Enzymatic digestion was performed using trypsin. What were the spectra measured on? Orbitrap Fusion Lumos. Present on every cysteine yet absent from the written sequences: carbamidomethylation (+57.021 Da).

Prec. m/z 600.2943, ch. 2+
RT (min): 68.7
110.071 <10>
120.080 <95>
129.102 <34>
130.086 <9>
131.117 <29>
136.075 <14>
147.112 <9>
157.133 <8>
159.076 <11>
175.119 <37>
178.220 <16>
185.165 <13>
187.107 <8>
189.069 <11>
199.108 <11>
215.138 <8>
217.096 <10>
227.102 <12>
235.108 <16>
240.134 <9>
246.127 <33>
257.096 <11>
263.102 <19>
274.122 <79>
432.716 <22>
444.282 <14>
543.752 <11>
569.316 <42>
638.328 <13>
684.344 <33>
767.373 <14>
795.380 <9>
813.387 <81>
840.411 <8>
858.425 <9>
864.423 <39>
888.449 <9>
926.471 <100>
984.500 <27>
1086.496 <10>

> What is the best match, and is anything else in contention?
LCIEDGSIHR
Confidence: secure

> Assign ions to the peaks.
imm. H	110.071
y1	175.119
a2	246.127
b2	274.122
y9(2+)	543.752
y5	569.316
y6	684.344
y7-18	795.380
y7	813.387
y8	926.471
y9	1086.496